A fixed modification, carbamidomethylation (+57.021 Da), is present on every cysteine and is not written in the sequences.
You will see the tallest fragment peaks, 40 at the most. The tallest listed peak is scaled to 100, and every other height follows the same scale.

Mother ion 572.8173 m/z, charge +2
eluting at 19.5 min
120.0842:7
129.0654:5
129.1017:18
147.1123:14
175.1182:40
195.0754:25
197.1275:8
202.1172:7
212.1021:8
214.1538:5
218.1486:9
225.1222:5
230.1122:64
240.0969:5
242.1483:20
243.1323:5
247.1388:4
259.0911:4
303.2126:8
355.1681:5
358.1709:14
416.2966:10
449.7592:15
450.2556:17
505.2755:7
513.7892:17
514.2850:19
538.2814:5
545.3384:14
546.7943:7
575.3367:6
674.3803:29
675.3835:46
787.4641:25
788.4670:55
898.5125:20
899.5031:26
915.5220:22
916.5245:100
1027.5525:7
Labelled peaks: b(2) = 230.1122, y(1) = 175.1182, y(5) = 674.3803, y(6) = 787.4641, y(7) = 915.5220, int QI = 242.1483, y(4) = 545.3384, b(3) = 358.1709, y(3) = 416.2966, b(2)-H2O = 212.1021, y(2) = 303.2126, a(2) = 202.1172, int IE-H2O = 225.1222, int QI-CO = 214.1538, int IE = 243.1323, int EE = 259.0911
Plausible peptides:
1. TQQIEELKR [0.50]
2. TQQLEELKR [0.50]
Leucine and isoleucine cannot be told apart here.
Observed mass: 1143.620 Da

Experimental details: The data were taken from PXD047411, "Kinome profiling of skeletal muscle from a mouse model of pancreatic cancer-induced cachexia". Sample from Mus musculus. The sample: strain: C57BL/6J; material: quadriceps muscle; extract: multiplexed kinase inhibitor bead enrichment. The peptides result from digestion with trypsin. The instrument was Q Exactive HF, and the fragmentation method was HCD.